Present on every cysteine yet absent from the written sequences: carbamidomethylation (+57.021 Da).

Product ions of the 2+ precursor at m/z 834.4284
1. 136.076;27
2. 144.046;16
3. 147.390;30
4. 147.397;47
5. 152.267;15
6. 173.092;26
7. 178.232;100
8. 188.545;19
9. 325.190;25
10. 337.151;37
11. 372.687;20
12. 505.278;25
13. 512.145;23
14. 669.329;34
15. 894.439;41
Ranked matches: {"[Gln->pyro-Glu]-QPQPVQLPQPSHNSK": 0.60}
Neutral mass: 1666.842 Da
Assigned peaks: {"894.44": "y8", "337.15": "b3", "669.33": "y6", "325.19": "internal QPV"}

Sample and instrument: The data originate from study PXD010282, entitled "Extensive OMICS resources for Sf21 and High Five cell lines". Species listed for the study: Spodoptera frugiperda and Trichoplusia ni. Conditions of this sample: strain: High Five; material: cells; extract: tryptic peptides, high pH reversed-phase prefractionated; method: MaxQuant Andromeda peak list, HCD FTMS. Enzyme: trypsin. Note that fragments of known charge are reported as if singly charged.